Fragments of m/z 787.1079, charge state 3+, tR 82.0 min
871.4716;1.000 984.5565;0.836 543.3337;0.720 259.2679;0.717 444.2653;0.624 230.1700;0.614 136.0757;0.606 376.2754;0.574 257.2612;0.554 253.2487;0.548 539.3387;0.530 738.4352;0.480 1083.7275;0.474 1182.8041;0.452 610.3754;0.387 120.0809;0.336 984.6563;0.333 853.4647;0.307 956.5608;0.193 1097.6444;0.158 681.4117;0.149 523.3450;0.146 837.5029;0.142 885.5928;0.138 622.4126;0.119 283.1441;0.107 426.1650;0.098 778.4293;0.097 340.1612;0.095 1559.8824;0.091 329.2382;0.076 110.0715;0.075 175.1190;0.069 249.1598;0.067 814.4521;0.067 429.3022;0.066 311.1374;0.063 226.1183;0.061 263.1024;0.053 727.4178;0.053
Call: [TMT6plex]-VDVPSSGLIYFDVGAAYK[TMT6plex] - 99%
Elemental formula: C105[13C]8H173N21[15N]2O31
Calculated monoisotopic mass: 2358.2877 Da
Precursor mass error: +6.0 ppm
Bonds covered: 14 of 17
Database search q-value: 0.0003
Protein's organism: Pisum sativum
Identified fragments:
871.4716	b7
984.5565	b8
543.3337	b3
444.2653	b2
230.1700	whole tag
136.0757	imm(Y)
376.2754	y1
539.3387	y2
738.4352	y5
610.3754	y3
120.0809	imm(F)
853.4647	b7-H2O
956.5608	a8
1097.6444	b9
681.4117	y4
837.5029	y6
283.1441	internal YF-CO
426.1650	internal YFD
329.2382	b1
814.4521	b6
311.1374	internal YF
263.1024	internal FD
727.4178	b5

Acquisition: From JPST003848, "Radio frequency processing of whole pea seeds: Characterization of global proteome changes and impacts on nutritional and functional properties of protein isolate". Sample species: Lathyrus oleraceus subsp. oleraceus. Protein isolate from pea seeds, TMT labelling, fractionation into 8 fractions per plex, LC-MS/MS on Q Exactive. Conditions of this sample: material: seed protein isolate. Digestion: trypsin. Spectra were acquired on Q Exactive.